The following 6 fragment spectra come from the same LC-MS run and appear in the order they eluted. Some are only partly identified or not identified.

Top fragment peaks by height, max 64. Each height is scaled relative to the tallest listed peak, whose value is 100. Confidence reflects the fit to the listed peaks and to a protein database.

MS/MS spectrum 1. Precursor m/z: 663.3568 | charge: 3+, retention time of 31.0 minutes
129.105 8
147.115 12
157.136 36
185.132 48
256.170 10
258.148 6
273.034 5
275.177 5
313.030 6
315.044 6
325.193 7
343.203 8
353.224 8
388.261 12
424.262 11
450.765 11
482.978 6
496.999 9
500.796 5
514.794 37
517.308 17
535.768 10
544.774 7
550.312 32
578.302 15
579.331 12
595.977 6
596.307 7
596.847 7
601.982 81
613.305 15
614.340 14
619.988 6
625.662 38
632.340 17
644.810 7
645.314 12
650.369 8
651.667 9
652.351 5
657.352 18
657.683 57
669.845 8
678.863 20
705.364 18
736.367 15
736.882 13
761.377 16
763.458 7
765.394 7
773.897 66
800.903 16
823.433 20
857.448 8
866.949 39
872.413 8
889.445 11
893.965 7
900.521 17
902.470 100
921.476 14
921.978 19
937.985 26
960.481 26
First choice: ALARFAQ[Deamidated]EAEAARVDLQK, probability 90%
Error: -0.1 ppm
Share of listed intensity explained: 48%
Protein: Neurofilament heavy polypeptide (NEFH, P12036)
Protein's organism: Homo sapiens
Peak assignments:
129.105 8 unassigned
147.115 12 y1
157.136 36 a2
185.132 48 b2
256.170 10 b3
258.148 6 y2-NH3
273.034 5 unassigned
275.177 5 y2
313.030 6 unassigned
315.044 6 unassigned
325.193 7 unassigned
343.203 8 unassigned
353.224 8 unassigned
388.261 12 y3
424.262 11 unassigned
450.765 11 y8++
482.978 6 unassigned
496.999 9 unassigned
500.796 5 unassigned
514.794 37 unassigned
517.308 17 unassigned
535.768 10 b10-H2O++
544.774 7 b10++
550.312 32 unassigned
578.302 15 y15+++
579.331 12 unassigned
595.977 6 unassigned
596.307 7 unassigned
596.847 7 unassigned
601.982 81 y16+++
613.305 15 unassigned
614.340 14 unassigned
619.988 6 unassigned
625.662 38 unassigned
632.340 17 unassigned
644.810 7 unassigned
645.314 12 unassigned
650.369 8 unassigned
651.667 9 unassigned
652.351 5 unassigned
657.352 18 precursor-H2O+++
657.683 57 precursor-NH3+++
669.845 8 unassigned
678.863 20 unassigned
705.364 18 unassigned
736.367 15 unassigned
736.882 13 unassigned
761.377 16 unassigned
763.458 7 unassigned
765.394 7 unassigned
773.897 66 unassigned
800.903 16 b15++
823.433 20 unassigned
857.448 8 b16++
866.949 39 y15++
872.413 8 unassigned
889.445 11 unassigned
893.965 7 y16-NH3++
900.521 17 y8
902.470 100 y16++
921.476 14 b17++
921.978 19 b17++ isotope
937.985 26 unassigned
960.481 26 unassigned

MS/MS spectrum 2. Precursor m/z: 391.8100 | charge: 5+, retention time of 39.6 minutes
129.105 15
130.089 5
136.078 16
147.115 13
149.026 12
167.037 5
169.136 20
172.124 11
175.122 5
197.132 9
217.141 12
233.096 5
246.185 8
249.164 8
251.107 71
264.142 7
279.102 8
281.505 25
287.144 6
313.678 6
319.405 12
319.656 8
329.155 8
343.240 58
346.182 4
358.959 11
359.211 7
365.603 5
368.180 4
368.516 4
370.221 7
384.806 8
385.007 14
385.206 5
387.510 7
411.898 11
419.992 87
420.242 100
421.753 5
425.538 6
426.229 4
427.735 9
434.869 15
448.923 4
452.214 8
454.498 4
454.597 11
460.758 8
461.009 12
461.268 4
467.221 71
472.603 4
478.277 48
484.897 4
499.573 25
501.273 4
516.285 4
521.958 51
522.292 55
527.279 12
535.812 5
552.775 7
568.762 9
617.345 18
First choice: DYIMAKYVEHRFARR, probability 99%
Error: +7.2 ppm
Share of listed intensity explained: 32%
Protein: Arf-GAP with SH3 domain, ANK repeat and PH domain-containing protein 3 (ASAP3, Q8TDY4)
Protein's organism: Homo sapiens
Peak assignments:
129.105 15 unassigned
130.089 5 unassigned
136.078 16 immonium Y
147.115 13 unassigned
149.026 12 unassigned
167.037 5 unassigned
169.136 20 unassigned
172.124 11 unassigned
175.122 5 y1
197.132 9 unassigned
217.141 12 unassigned
233.096 5 unassigned
246.185 8 unassigned
249.164 8 unassigned
251.107 71 a2
264.142 7 unassigned
279.102 8 b2
281.505 25 y6+++
287.144 6 unassigned
313.678 6 unassigned
319.405 12 unassigned
319.656 8 unassigned
329.155 8 unassigned
343.240 58 unassigned
346.182 4 unassigned
358.959 11 unassigned
359.211 7 unassigned
365.603 5 unassigned
368.180 4 unassigned
368.516 4 unassigned
370.221 7 unassigned
384.806 8 unassigned
385.007 14 unassigned
385.206 5 unassigned
387.510 7 unassigned
411.898 11 y9+++
419.992 87 unassigned
420.242 100 unassigned
421.753 5 y6++
425.538 6 unassigned
426.229 4 unassigned
427.735 9 unassigned
434.869 15 unassigned
448.923 4 unassigned
452.214 8 unassigned
454.498 4 unassigned
454.597 11 y10+++
460.758 8 unassigned
461.009 12 unassigned
461.268 4 unassigned
467.221 71 unassigned
472.603 4 unassigned
478.277 48 y11+++
484.897 4 unassigned
499.573 25 unassigned
501.273 4 unassigned
516.285 4 unassigned
521.958 51 y12+++
522.292 55 y12+++ isotope
527.279 12 unassigned
535.812 5 y8++
552.775 7 unassigned
568.762 9 unassigned
617.345 18 y9++

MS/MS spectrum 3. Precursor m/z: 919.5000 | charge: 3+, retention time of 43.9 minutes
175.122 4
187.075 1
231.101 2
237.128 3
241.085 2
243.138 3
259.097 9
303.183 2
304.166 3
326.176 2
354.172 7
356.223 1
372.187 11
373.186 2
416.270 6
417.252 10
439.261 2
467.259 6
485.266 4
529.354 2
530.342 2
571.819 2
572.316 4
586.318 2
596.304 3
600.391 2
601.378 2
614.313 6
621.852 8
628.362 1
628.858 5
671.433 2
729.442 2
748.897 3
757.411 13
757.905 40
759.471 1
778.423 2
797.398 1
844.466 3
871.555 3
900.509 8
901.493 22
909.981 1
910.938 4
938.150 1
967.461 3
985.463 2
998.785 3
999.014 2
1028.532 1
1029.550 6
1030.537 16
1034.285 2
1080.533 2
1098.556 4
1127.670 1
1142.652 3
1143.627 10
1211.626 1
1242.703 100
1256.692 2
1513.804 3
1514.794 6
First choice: MPRYRGAALAREEILEGDQAILQR, probability 90%
Error: +8.3 ppm
Share of listed intensity explained: 13%
Protein: Arf-GAP with SH3 domain, ANK repeat and PH domain-containing protein 3 (ASAP3, Q8TDY4)
Protein's organism: Homo sapiens
Peak assignments:
175.122 4 y1
187.075 1 unassigned
231.101 2 unassigned
237.128 3 unassigned
241.085 2 unassigned
243.138 3 unassigned
259.097 9 unassigned
303.183 2 y2
304.166 3 unassigned
326.176 2 unassigned
354.172 7 unassigned
356.223 1 unassigned
372.187 11 unassigned
373.186 2 unassigned
416.270 6 y3
417.252 10 unassigned
439.261 2 unassigned
467.259 6 unassigned
485.266 4 unassigned
529.354 2 y4
530.342 2 unassigned
571.819 2 y10++
572.316 4 unassigned
586.318 2 unassigned
596.304 3 unassigned
600.391 2 y5
601.378 2 unassigned
614.313 6 unassigned
621.852 8 unassigned
628.362 1 y11++
628.858 5 unassigned
671.433 2 unassigned
729.442 2 unassigned
748.897 3 y13-NH3++
757.411 13 y13++
757.905 40 unassigned
759.471 1 unassigned
778.423 2 unassigned
797.398 1 unassigned
844.466 3 unassigned
871.555 3 unassigned
900.509 8 y8
901.493 22 unassigned
909.981 1 unassigned
910.938 4 unassigned
938.150 1 unassigned
967.461 3 unassigned
985.463 2 unassigned
998.785 3 unassigned
999.014 2 unassigned
1028.532 1 unassigned
1029.550 6 y9
1030.537 16 unassigned
1034.285 2 unassigned
1080.533 2 unassigned
1098.556 4 unassigned
1127.670 1 unassigned
1142.652 3 unassigned
1143.627 10 unassigned
1211.626 1 unassigned
1242.703 100 unassigned
1256.692 2 unassigned
1513.804 3 y13
1514.794 6 unassigned

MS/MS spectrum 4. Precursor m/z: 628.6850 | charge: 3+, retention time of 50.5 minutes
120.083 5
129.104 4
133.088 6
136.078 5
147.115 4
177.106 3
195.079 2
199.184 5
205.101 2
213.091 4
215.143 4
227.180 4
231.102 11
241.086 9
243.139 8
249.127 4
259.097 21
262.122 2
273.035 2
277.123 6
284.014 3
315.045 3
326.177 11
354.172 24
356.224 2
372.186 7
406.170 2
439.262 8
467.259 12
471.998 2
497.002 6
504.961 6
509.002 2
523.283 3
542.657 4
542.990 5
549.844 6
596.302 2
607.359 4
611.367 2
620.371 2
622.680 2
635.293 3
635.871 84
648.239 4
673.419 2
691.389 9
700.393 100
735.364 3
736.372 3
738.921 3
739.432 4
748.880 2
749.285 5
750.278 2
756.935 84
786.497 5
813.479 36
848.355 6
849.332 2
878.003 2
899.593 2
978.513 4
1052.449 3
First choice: EEILEGDQAILQ[Deamidated]RIKK, probability 95%
Error: -1.7 ppm
Share of listed intensity explained: 72%
Protein: Arf-GAP with SH3 domain, ANK repeat and PH domain-containing protein 3 (ASAP3, Q8TDY4)
Protein's organism: Homo sapiens
Peak assignments:
120.083 5 unassigned
129.104 4 unassigned
133.088 6 unassigned
136.078 5 unassigned
147.115 4 y1
177.106 3 unassigned
195.079 2 unassigned
199.184 5 unassigned
205.101 2 unassigned
213.091 4 unassigned
215.143 4 unassigned
227.180 4 unassigned
231.102 11 a2
241.086 9 b2-H2O
243.139 8 unassigned
249.127 4 unassigned
259.097 21 b2
262.122 2 unassigned
273.035 2 unassigned
277.123 6 unassigned
284.014 3 unassigned
315.045 3 unassigned
326.177 11 unassigned
354.172 24 b3-H2O
356.224 2 unassigned
372.186 7 unassigned
406.170 2 unassigned
439.262 8 unassigned
467.259 12 b4-H2O
471.998 2 unassigned
497.002 6 unassigned
504.961 6 y13+++
509.002 2 unassigned
523.283 3 unassigned
542.657 4 y14+++
542.990 5 y14+++ isotope
549.844 6 y9++
596.302 2 b5-H2O
607.359 4 y10++
611.367 2 unassigned
620.371 2 unassigned
622.680 2 precursor-H2O+++
635.293 3 unassigned
635.871 84 y11++
648.239 4 unassigned
673.419 2 y5
691.389 9 y12-H2O++
700.393 100 y12++
735.364 3 unassigned
736.372 3 unassigned
738.921 3 unassigned
739.432 4 unassigned
748.880 2 b13++
749.285 5 unassigned
750.278 2 unassigned
756.935 84 y13++
786.497 5 unassigned
813.479 36 y14++
848.355 6 unassigned
849.332 2 unassigned
878.003 2 y15++
899.593 2 y7
978.513 4 unassigned
1052.449 3 unassigned

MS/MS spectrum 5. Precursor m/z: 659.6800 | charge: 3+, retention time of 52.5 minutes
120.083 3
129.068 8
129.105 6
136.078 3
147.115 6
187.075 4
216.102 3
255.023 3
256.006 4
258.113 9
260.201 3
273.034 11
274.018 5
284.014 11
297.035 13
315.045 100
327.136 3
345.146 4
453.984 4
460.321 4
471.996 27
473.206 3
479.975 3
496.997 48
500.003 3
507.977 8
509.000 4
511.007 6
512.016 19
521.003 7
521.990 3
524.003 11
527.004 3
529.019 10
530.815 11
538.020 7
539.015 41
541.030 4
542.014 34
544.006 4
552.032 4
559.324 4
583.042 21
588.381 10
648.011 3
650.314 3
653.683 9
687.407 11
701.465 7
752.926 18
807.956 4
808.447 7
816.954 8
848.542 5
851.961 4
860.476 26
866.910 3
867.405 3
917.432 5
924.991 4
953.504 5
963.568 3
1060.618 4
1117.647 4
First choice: AGESQMKQGPDFLQSLIK, probability 99%
Error: +7.3 ppm
Share of listed intensity explained: 31%
Protein: Arf-GAP with SH3 domain, ANK repeat and PH domain-containing protein 3 (ASAP3, Q8TDY4)
Protein's organism: Homo sapiens
Peak assignments:
120.083 3 immonium F
129.068 8 b2
129.105 6 y1-H2O
136.078 3 unassigned
147.115 6 y1
187.075 4 unassigned
216.102 3 unassigned
255.023 3 unassigned
256.006 4 unassigned
258.113 9 b3
260.201 3 y2
273.034 11 unassigned
274.018 5 unassigned
284.014 11 unassigned
297.035 13 unassigned
315.045 100 unassigned
327.136 3 b4-H2O
345.146 4 b4
453.984 4 unassigned
460.321 4 y4
471.996 27 unassigned
473.206 3 b5
479.975 3 unassigned
496.997 48 unassigned
500.003 3 unassigned
507.977 8 unassigned
509.000 4 unassigned
511.007 6 unassigned
512.016 19 unassigned
521.003 7 unassigned
521.990 3 unassigned
524.003 11 unassigned
527.004 3 unassigned
529.019 10 unassigned
530.815 11 y9++
538.020 7 unassigned
539.015 41 unassigned
541.030 4 unassigned
542.014 34 unassigned
544.006 4 unassigned
552.032 4 unassigned
559.324 4 y10++
583.042 21 unassigned
588.381 10 y5
648.011 3 unassigned
650.314 3 unassigned
653.683 9 precursor-H2O+++
687.407 11 y12++
701.465 7 y6
752.926 18 y13++
807.956 4 y14-H2O++
808.447 7 y14-NH3++
816.954 8 y14++
848.542 5 y7
851.961 4 y15-NH3++
860.476 26 y15++
866.910 3 unassigned
867.405 3 unassigned
917.432 5 b9
924.991 4 y16++
953.504 5 y17++
963.568 3 y8
1060.618 4 y9
1117.647 4 y10

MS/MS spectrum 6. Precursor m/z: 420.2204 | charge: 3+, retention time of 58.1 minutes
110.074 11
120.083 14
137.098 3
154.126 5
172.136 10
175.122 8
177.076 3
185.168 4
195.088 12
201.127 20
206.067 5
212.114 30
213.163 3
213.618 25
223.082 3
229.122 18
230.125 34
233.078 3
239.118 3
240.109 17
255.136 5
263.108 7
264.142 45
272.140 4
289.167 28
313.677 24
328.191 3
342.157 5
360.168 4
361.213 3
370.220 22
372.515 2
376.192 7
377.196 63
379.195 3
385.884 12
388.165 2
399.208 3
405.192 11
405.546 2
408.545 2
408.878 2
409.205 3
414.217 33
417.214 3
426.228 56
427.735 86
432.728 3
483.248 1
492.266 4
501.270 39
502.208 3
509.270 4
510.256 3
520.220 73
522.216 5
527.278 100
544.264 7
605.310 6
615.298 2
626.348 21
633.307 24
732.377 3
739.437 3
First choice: [Acetyl]-KSFDLISHNR, probability 55%; else K[Acetyl]SFDLISHNR, probability 35%
The doubt is over which residue is modified.
Protein: Arf-GAP with SH3 domain, ANK repeat and PH domain-containing protein 1 (ASAP1, Q9ULH1)
Protein's organism: Homo sapiens
Peak assignments for the leading candidate:
110.074 11 immonium H
120.083 14 immonium F
137.098 3 unassigned
154.126 5 unassigned
172.136 10 unassigned
175.122 8 y1
177.076 3 unassigned
185.168 4 unassigned
195.088 12 unassigned
201.127 20 unassigned
206.067 5 unassigned
212.114 30 unassigned
213.163 3 unassigned
213.618 25 y3++
223.082 3 unassigned
229.122 18 unassigned
230.125 34 unassigned
233.078 3 unassigned
239.118 3 unassigned
240.109 17 unassigned
255.136 5 unassigned
263.108 7 unassigned
264.142 45 unassigned
272.140 4 y2-NH3
289.167 28 y2
313.677 24 y5++
328.191 3 unassigned
342.157 5 unassigned
360.168 4 unassigned
361.213 3 y6-H2O++
370.220 22 y6++
372.515 2 unassigned
376.192 7 int. FDL
377.196 63 unassigned
379.195 3 unassigned
385.884 12 unassigned
388.165 2 unassigned
399.208 3 unassigned
405.192 11 unassigned
405.546 2 unassigned
408.545 2 unassigned
408.878 2 unassigned
409.205 3 y3-NH3
414.217 33 unassigned
417.214 3 unassigned
426.228 56 y3
427.735 86 y7++
432.728 3 unassigned
483.248 1 unassigned
492.266 4 y8-H2O++
501.270 39 y8++
502.208 3 unassigned
509.270 4 unassigned
510.256 3 unassigned
520.220 73 unassigned
522.216 5 unassigned
527.278 100 unassigned
544.264 7 unassigned
605.310 6 unassigned
615.298 2 unassigned
626.348 21 y5
633.307 24 unassigned
732.377 3 unassigned
739.437 3 y6

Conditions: The sample analysed here came from Homo sapiens. For digestion, trypsin was used. Fragmentation was carried out by HCD.